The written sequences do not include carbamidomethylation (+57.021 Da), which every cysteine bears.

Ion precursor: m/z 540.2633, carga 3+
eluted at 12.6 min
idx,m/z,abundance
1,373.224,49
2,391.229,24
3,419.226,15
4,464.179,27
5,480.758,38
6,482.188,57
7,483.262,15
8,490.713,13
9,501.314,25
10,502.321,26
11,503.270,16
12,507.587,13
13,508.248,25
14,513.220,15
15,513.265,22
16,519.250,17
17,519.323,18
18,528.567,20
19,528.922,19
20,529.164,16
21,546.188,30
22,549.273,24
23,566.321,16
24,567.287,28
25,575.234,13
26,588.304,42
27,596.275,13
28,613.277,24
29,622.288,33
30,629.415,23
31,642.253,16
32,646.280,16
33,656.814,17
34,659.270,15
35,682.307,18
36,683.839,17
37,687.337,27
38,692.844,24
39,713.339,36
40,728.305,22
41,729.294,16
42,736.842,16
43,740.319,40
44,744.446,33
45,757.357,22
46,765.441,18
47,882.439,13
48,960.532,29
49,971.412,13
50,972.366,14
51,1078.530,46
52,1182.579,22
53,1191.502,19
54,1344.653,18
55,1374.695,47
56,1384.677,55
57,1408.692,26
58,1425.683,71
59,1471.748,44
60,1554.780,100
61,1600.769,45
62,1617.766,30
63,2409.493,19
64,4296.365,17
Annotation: 482.188 b5-CH4SO; 373.224 y3-H2O; 1374.695 y12; 1471.748 y13; 480.758 y8²⁺; 744.446 y6; 546.188 b5; 960.532 y8; 391.229 y3; 728.305 b7-H2O; 519.323 y4; 682.307 b7-CH4SO; 736.842 b13²⁺; 659.270 b6; 972.366 b9
Peptide: M[+15.9949]PEDGLSED[-18.0106]KKPFK - toss-up, 55%

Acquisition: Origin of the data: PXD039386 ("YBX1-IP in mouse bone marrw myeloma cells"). Organism: Mus musculus. Proteins interacting with YBX1 were immunoprecipitated from total lysate of mouse bone marrow myeloma cells using a YBX1 antibody and identified by mass spectrometry. Recorded for this sample: material: bone marrow myeloma cells; treatment: immunoprecipitation with anti-YBX1 antibody; extract: YBX1 immunoprecipitate, in-gel trypsin digest. The proteins were cleaved with trypsin. Instrument: Q Exactive HF (fragmentation by CID).